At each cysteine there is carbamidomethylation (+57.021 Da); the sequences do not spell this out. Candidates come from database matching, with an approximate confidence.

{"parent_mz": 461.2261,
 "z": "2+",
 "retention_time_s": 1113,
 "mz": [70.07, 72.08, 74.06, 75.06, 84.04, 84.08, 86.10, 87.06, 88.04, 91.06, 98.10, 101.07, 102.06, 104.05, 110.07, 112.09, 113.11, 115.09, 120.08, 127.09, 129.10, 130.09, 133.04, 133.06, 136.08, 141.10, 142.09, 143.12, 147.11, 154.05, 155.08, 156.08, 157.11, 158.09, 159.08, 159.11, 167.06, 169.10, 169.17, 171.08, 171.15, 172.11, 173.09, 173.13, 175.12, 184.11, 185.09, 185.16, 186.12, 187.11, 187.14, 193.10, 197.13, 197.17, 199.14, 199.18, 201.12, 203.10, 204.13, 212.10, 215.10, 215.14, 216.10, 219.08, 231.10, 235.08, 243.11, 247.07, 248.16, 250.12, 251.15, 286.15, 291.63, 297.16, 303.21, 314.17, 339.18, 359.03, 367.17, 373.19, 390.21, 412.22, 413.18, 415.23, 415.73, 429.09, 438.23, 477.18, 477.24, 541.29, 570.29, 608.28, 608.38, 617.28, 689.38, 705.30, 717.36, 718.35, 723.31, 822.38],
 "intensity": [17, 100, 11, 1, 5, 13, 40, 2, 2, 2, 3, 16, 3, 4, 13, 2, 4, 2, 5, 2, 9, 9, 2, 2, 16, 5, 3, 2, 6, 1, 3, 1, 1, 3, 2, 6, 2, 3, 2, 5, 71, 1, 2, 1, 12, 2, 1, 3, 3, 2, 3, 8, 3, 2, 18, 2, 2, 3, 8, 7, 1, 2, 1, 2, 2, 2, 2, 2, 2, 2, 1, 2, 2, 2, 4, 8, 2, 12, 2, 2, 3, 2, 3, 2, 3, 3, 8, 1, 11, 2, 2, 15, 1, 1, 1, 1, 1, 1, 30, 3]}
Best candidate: VVDMSSGAR (99%)
Modified residues: none | Monoisotopic mass: 920.4386 Da | Intensity explained: 47% | Backbone bonds with an ion: 6 of 8 | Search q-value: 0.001
Matched peaks:
72.08  immonium V
171.15  a2
723.31  y7
199.14  b2
608.28  y6
175.12  y1
477.24  y5
314.17  b3
104.05  immonium M
390.21  y4
158.09  y1-17
822.38  y8
219.08  internal MS
187.11  internal VD-28
373.19  y4-17
112.09  immonium R-17
88.04  immonium D
247.07  internal DM
286.15  y3-17
157.11  y1-18
215.10  internal VD
216.10  internal SGA
705.30  y7-18

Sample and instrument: Peptides were generated by digestion with trypsin. The mass spectrometer used was Q Exactive, with HCD as the fragmentation method.